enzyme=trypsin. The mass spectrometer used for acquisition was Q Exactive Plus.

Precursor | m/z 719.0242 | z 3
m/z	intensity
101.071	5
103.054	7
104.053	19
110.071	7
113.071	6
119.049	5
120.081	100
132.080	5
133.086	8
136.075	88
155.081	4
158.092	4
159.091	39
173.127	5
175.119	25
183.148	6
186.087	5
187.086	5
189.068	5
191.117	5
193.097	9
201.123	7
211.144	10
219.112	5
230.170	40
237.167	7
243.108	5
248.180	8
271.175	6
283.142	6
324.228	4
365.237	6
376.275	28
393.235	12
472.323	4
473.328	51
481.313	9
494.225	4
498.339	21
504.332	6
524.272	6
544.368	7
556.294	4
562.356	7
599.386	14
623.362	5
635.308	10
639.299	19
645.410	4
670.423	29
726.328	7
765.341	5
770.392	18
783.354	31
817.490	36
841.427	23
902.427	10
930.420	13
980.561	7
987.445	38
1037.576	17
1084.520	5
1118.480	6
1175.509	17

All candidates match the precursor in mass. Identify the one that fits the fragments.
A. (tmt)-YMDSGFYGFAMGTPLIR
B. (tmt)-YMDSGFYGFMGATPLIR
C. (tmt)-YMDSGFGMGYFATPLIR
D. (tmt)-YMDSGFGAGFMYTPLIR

Best fit: C

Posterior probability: 99%
Interpreted peaks:
imm M 104.053
imm F 120.081
imm Y 136.075
y1-NH3 158.092
y1 175.119
int(PL-CO) 183.148
int(GM) 189.068
int(FA-CO) 191.117
int(PL) 211.144
int(FA) 219.112
intact tag 230.170
y2-NH3 271.175
int(PLI) 324.228
a1 365.237
b1 393.235
y4-NH3 481.313
y4 498.339
b2 524.272
y5 599.386
b3 639.299
y6 670.423
b4 726.328
b5-H2O 765.341
b5 783.354
y7 817.490
a6 902.427
b6 930.420
y8 980.561
b7 987.445
y9 1037.576
b8 1118.480
b9 1175.509